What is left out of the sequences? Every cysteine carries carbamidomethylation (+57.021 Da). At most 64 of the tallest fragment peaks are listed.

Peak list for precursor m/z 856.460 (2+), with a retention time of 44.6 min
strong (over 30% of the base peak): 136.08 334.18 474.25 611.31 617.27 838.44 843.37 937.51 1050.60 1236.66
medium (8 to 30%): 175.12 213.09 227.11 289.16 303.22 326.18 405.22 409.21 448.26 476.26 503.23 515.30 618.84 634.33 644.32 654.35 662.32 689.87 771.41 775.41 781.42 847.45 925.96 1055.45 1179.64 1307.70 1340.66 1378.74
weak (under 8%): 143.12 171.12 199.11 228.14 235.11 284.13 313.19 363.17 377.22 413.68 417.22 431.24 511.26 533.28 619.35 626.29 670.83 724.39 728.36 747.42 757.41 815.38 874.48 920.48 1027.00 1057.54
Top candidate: GLYAAGELVGGLHGQNR, secure
Chemical formula: C74H118N24O23; Calculated monoisotopic mass: 1710.8802 Da; Share of listed intensity explained: 71%; Backbone bonds with an ion: 15 of 16; Measured neutral mass: 1710.905 Da
Annotated peaks: 136.08 = Y immonium; 143.12 = a2; 171.12 = b2; 175.12 = y1; 228.14 = GGL internal; 235.11 = YA internal; 289.16 = y2; 334.18 = b3; 363.17 = YAAG internal; 377.22 = a4; 405.22 = b4; 417.22 = y3; 448.26 = a5; 474.25 = y4; 476.26 = b5; 533.28 = b6; 611.31 = y5; 618.84 = y12++; 644.32 = b7-H2O; 654.35 = y13++; 662.32 = b7; 689.87 = y14++; 724.39 = y6; 747.42 = a8; 771.41 = y15++; 775.41 = b8; 781.42 = y7; 838.44 = y8; 847.45 = parent-H2O++; 874.48 = b9; 920.48 = y9-NH3; 937.51 = y9; 1050.60 = y10; 1179.64 = y11; 1236.66 = y12; 1307.70 = y13; 1378.74 = y14
Probably co-isolated: RSSGDNPEPDLTVSDPEGLNPADNGELEPDKR, 4+, precursor 855.91. Ions: 303.22 = y2; 503.23 = b5; 515.30 = y4; 617.27 = b6; 843.37 = b8; 1055.45 = b10; 1057.54 = y9; 1340.66 = y12

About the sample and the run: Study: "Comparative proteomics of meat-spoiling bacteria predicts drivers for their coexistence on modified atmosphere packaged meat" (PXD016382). The sample: material: bacterial cells; medium: meat simulation medium; time: exponential growth phase. Digestion protease: trypsin. Acquisition: HCD on Q Exactive HF-X.